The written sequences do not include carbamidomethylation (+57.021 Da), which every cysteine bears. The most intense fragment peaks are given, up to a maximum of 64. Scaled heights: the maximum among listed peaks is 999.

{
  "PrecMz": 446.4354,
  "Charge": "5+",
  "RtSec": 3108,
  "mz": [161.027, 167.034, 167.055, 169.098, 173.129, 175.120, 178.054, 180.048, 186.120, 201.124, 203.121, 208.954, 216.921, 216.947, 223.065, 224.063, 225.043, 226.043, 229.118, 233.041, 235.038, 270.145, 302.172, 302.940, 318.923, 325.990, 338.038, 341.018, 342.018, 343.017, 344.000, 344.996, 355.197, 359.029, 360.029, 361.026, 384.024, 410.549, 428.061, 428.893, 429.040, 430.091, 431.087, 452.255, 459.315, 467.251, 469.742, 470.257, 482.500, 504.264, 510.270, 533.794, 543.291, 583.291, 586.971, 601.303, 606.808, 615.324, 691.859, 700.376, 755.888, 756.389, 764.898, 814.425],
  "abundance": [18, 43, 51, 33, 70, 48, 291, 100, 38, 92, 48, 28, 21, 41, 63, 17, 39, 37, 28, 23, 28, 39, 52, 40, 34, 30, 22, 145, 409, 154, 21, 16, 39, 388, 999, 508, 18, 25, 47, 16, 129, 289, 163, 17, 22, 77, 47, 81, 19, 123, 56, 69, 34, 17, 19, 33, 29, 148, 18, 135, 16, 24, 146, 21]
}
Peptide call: TVTPAMVEGIYKYNSDRKR (99%)
Theoretical neutral mass: 2227.1419 Da | Explained intensity: 23% | Bond coverage: 11 of 18 | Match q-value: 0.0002 | Species: Homo sapiens | Precursor neutral mass: 2227.141 Da
Annotated peaks: 173.13 a2, 175.12 y1, 201.12 b2, 270.15 int. TPA, 302.17 b3, 410.55 y9³⁺, 452.26 b5-H2O, 459.32 y3, 467.25 y11³⁺, 469.74 y7²⁺, 470.26 b5, 510.27 y12³⁺, 533.79 y8²⁺, 543.29 y13³⁺, 583.29 b6-H2O, 586.97 y14³⁺, 601.30 b6, 606.81 y9-NH3²⁺, 615.32 y9²⁺, 691.86 y11-NH3²⁺, 700.38 b7, 755.89 y12-H2O²⁺, 756.39 y12-NH3²⁺, 764.90 y12²⁺, 814.43 y13²⁺

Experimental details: Sample species: Homo sapiens. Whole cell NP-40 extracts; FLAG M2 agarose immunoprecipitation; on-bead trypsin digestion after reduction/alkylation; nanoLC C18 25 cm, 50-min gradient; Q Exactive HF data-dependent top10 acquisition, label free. Sample details: strain: HEK293; material: cells; extract: FLAG immunoprecipitation. Cleaved with trypsin. Note that the data were acquired on Q Exactive HF with HCD fragmentation.